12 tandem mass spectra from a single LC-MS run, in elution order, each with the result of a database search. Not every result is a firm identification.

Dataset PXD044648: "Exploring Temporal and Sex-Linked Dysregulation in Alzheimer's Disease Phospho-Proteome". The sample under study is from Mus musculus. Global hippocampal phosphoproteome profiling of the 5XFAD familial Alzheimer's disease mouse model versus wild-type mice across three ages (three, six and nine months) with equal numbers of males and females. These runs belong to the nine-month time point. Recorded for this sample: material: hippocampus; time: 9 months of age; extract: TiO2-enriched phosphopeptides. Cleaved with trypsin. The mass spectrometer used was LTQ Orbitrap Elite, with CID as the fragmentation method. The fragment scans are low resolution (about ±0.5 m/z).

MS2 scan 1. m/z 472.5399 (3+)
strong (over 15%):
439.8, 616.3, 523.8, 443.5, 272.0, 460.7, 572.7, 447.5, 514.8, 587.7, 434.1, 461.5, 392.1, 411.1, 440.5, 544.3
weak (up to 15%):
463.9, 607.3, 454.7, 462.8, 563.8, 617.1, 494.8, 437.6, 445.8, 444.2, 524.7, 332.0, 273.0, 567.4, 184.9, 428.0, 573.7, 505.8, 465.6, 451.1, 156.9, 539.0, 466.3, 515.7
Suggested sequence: SPGSVSTHHSS[Phospho]PR
Confidence in the match: 80%
Other possibilities: SPGSVS[Phospho]THHSSPR, probability 5%; SPGS[Phospho]VSTHHSSPR, probability 5%
Localization is not certain.
Fragment annotation (best match): b2 (184.9); y2 (272.0); y5(2+) (332.0); precursor-H3PO4(3+) (439.8); y12(3+) (443.5); b9(2+) or y8-H3PO4(2+) (445.8); y7(2+) (451.1); y8(2+) (494.8); b11-H3PO4(2+) (523.8); y9(2+) (544.3); b11-H2O(2+) (563.8); y11-H3PO4(2+) (567.4); b11(2+) (572.7); y10(2+) (587.7); y11-H2O(2+) (607.3); y11(2+) or b7 (616.3)

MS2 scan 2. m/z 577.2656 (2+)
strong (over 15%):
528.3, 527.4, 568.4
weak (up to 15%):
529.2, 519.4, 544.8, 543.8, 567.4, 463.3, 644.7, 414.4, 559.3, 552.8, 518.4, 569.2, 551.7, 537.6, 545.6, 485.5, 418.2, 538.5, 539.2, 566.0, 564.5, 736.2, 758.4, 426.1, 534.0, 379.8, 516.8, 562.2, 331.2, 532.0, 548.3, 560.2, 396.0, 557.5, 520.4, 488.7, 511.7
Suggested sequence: LDS[Phospho]PSRSPSK
Confidence in the match: 95%
Other possibilities: none in contention
Modifications: phosphorylation on S3; Precursor error: -0.8 ppm; Bonds covered: 4 of 9; Source protein: Phospholipid transfer protein C2CD2L (C2cd2l, Q80X80); Protein positions: 462-471; Taxon: Mus musculus
Fragment annotation: y3 (331.2); b3 (396.0); y4 (418.2); y8(2+) (463.3); precursor-H3PO4(2+) (528.3); b5-H2O (562.2); precursor-H2O(2+) (568.4); b6 (736.2); y7 (758.4)

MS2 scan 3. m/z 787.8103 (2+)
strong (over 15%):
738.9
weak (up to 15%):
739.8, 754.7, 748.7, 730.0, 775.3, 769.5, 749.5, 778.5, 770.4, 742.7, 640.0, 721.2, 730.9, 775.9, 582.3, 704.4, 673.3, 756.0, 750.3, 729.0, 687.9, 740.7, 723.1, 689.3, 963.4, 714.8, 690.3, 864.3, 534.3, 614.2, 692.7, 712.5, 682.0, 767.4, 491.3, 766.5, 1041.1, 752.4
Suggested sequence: S[Phospho]EDAEVSKDEEEK
Confidence in the match: 99%
Other possibilities: none in contention
Modifications: phosphorylation on S1; Precursor error: +1.8 ppm; Bonds covered: 3 of 12; Source protein: High mobility group nucleosome-binding domain-containing protein 5 (Hmgn5, Q9JL35); Protein positions: 167-179; Taxon: Mus musculus
Fragment annotation: y10(2+) (582.3); y11(2+) (640.0); y12(2+) (704.4); precursor-H3PO4(2+) (738.9)

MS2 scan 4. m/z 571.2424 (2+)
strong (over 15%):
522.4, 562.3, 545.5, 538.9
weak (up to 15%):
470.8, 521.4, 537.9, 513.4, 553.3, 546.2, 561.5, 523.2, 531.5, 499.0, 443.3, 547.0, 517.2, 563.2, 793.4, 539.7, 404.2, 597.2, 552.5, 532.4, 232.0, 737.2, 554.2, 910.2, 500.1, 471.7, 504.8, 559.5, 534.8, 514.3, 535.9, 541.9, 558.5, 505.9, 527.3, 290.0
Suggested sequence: WSRS[Phospho]PSEGR
Confidence in the match: 65%
Other possibilities: WSRSPS[Phospho]EGR, probability 10%
Localization is not certain.
Fragment annotation (best match): y2 (232.0); b4-H3PO4 (499.0); b4-H3PO4 iso1 (500.1); precursor-H3PO4(2+) (522.4); y5 (545.5); precursor-H2O(2+) (562.3); b4 (597.2); b7 (910.2)

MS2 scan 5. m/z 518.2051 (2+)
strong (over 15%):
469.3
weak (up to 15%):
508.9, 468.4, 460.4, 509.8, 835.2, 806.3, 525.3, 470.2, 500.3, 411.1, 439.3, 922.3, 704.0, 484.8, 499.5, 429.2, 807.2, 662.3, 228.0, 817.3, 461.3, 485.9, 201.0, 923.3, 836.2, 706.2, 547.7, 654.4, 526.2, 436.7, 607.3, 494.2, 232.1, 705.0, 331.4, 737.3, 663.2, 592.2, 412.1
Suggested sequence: ISENYS[Phospho]DK
Confidence in the match: 99%
Other possibilities: none in contention
Modifications: phosphorylation on S6; Precursor error: -0.1 ppm; Bonds covered: 3 of 7; Source protein: Electrogenic sodium bicarbonate cotransporter 1 (Slc4a4, O88343); Protein positions: 60-67; Taxon: Mus musculus
Fragment annotation: b2 (201.0); y3-H2O (411.1); y3 (429.2); precursor-H3PO4(2+) (469.3); y4-H3PO4 (494.2); precursor-H2O(2+) (508.9); y6-H3PO4 (737.3); y6-H2O (817.3); y6 (835.2); y6 iso1 (836.2); y7 (922.3); y7 iso1 (923.3)

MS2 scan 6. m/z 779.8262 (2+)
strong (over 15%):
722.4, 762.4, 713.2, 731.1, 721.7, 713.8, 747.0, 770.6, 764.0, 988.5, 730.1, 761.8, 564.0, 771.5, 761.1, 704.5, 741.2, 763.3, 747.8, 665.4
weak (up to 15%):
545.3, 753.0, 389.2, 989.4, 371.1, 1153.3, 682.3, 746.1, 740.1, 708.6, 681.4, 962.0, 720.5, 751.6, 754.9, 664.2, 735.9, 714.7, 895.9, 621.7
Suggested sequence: QTSSS[Phospho]PEGC[Carbamidomethyl]GVEIK
Confidence in the match: 60%
Other possibilities: QTSS[Phospho]SPEGC[Carbamidomethyl]GVEIK, probability 20%; QTS[Phospho]SSPEGC[Carbamidomethyl]GVEIK, probability 5%
Localization is not certain.
Source protein: DNA repair endonuclease XPF (Ercc4, Q9QZD4); Protein positions: 518-531; Taxon: Mus musculus
Fragment annotation (best match): y3-H2O (371.1); y3 (389.2); y5 (545.3); y11(2+) (621.7); y12(2+) (665.4); precursor-H3PO4(2+) (731.1); y7 (762.4); y7 iso1 (763.3); precursor-H2O(2+) (770.6); y9 (988.5); y9 iso1 (989.4); b11-NH3 (1153.3)

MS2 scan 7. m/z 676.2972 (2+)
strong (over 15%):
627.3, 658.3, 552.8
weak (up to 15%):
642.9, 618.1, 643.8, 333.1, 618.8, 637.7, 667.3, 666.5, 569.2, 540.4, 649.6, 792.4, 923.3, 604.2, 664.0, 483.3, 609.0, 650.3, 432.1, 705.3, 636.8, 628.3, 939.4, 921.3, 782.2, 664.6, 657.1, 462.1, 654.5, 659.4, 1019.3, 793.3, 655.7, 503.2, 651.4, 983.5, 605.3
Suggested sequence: SSAS[Phospho]FSTTAVSAR
Confidence in the match: 55%
Other possibilities: S[Phospho]SASFSTTAVSAR, probability 25%; SS[Phospho]ASFSTTAVSAR, probability 15%
Localization is not certain.
Source protein: Syntaxin-binding protein 1 (Stxbp1, O08599); Protein positions: 506-518; Taxon: Mus musculus
Fragment annotation (best match): y3 (333.1); y4 (432.1); b5-H3PO4 (462.1); y5 (503.2); y6 (604.2); precursor-H3PO4(2+) (627.3); b7-H3PO4 (650.3); precursor-H2O(2+) (667.3); y7 (705.3); y8 (792.4); y8 iso1 (793.3); y9 (939.4); b10 (1019.3)

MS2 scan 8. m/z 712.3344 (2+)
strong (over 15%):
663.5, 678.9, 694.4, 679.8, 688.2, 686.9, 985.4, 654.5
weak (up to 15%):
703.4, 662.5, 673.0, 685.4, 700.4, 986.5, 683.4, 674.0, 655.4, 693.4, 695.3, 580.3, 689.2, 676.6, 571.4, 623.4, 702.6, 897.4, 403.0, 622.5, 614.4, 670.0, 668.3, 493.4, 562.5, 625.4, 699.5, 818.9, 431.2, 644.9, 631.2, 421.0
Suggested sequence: S[Phospho]PSSPSLGSLQQR
Confidence in the match: 75%
Other possibilities: SPSS[Phospho]PSLGSLQQR, probability 15%; SPS[Phospho]SPSLGSLQQR, probability 5%
Localization is not certain.
Source protein: CAP-Gly domain-containing linker protein 3 (Clip3, B9EHT4); Protein positions: 399-411; Taxon: Mus musculus
Fragment annotation (best match): b4-H2O (421.0); y3 (431.2); y9(2+) (493.4); y11(2+) (580.3); y5 (631.2); precursor-H3PO4(2+) (663.5); y6 (688.2); y6 iso1 (689.2); precursor-H2O(2+) (703.4); y9 (985.4); y9 iso1 (986.5)

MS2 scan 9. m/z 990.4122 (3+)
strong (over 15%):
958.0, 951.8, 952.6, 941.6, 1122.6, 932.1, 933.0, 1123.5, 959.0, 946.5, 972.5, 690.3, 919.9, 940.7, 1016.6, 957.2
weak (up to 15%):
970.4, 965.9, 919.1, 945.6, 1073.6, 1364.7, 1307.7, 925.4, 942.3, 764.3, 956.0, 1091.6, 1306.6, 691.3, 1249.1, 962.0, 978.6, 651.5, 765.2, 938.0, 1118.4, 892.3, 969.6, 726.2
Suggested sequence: LQDS[Phospho]SDPDTGSEEEVSSRLS[Phospho]PPHSPR
Confidence in the match: 40%
Other possibilities: LQDSS[Phospho]DPDTGSEEEVSSRLS[Phospho]PPHSPR, probability 20%; LQDS[Phospho]SDPDTGSEEEVS[Phospho]SRLSPPHSPR, probability 5%; LQDS[Phospho]SDPDTGSEEEVSS[Phospho]RLSPPHSPR, probability 5%
Localization is not certain.
Fragment annotation (best match): y6 (690.3); y6 iso1 (691.3); b6 (726.2); b9-H3PO4 (941.6); b18-H3PO4(2+) (951.8); precursor-H3PO4(3+) (958.0); y17(2+) (965.9); y8 (970.4); y18(2+) (1016.6); b20-H3PO4(2+) (1091.6); y20(2+) (1122.6); y24(2+) (1364.7)

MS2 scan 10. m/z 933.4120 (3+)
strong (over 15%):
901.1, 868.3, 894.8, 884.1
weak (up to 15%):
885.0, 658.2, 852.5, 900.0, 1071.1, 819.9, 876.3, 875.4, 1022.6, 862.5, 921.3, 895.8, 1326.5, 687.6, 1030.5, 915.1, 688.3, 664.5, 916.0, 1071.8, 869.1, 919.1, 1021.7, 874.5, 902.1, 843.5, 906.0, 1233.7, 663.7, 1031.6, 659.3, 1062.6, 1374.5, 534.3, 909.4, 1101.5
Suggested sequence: TAAPS[Phospho]PDRRDSAS[Phospho]PGAASGLDPLDSAR
Confidence in the match: 40%
Other possibilities: TAAPSPDRRDS[Phospho]AS[Phospho]PGAASGLDPLDSAR, probability 25%; T[Phospho]AAPSPDRRDSAS[Phospho]PGAASGLDPLDSAR, probability 10%; TAAPS[Phospho]PDRRDS[Phospho]ASPGAASGLDPLDSAR, probability 10%
Localization is not certain.
Source protein: Potassium/sodium hyperpolarization-activated cyclic nucleotide-gated channel 2 (Hcn2, O88703); Protein positions: 830-856; Taxon: Mus musculus
Fragment annotation (best match): y6 (658.2); y6 iso1 (659.3); y14(2+) (663.7); y24-H3PO4(3+) or y23(3+) (819.9); y24(3+) (852.5); y8-H2O (868.3); y8-H2O iso1 (869.1); y18(2+) (884.1); y26(3+) (900.0); precursor-H3PO4(3+) (901.1); y10 (1030.5); y10 iso1 (1031.6); b21(2+) (1071.1); y11 (1101.5); b24(2+) (1233.7); y14 (1326.5); b13-H3PO4 (1374.5)

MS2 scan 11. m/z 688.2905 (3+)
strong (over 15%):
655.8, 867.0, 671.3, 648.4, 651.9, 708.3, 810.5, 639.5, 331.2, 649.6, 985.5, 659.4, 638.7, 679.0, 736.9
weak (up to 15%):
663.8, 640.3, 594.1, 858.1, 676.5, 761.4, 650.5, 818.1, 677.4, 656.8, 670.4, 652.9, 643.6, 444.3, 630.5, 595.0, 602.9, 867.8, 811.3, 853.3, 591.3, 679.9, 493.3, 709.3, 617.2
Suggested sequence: RVHS[Phospho]DS[Phospho]ETDDIGFIPSK
Confidence in the match: 35%
Other possibilities: RVHSDS[Phospho]ET[Phospho]DDIGFIPSK, probability 35%; RVHS[Phospho]DSET[Phospho]DDIGFIPSK, probability 25%
Localization is not certain.
Source protein: Disks large homolog 4 (Dlg4, Q62108); Protein positions: 475-491; Taxon: Mus musculus
Fragment annotation (best match): y3 (331.2); y4 (444.3); y5 (591.3); b9(2+) (594.1); b10-H3PO4(2+) or y11-NH3(2+) (602.9); y6 (648.4); b10(2+) (651.9); precursor-H3PO4(3+) (655.8); b11-H3PO4(2+) (659.4); b11(2+) (708.3); b12(2+) (736.9); y7 (761.4); b13(2+) (810.5); b14-H3PO4(2+) (818.1); b14(2+) (867.0)

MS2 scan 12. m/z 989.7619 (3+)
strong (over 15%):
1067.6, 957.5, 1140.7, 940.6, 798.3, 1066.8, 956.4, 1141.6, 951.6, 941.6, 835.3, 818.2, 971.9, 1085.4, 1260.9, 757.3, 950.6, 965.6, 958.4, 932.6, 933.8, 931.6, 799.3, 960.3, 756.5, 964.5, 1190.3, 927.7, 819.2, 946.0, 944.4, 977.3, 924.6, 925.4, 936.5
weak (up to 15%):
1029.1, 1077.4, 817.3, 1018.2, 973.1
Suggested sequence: ENTDEVFPDEQLS[Phospho]DGENGIPVGVSPDK
Confidence in the match: 55%
Other possibilities: none in contention
Fragment annotation: y8 (798.3); y8 iso1 (799.3); b7-H2O (817.3); b7-NH3 (818.2); b7-NH3 iso1 (819.2); b7 (835.3); b17-H3PO4(2+) (951.6); precursor-H3PO4(3+) (957.5); b18(2+) (1029.1); y20(2+) (1066.8); b19(2+) or b20-H3PO4(2+) (1085.4); y21(2+) (1140.7); y22(2+) (1190.3)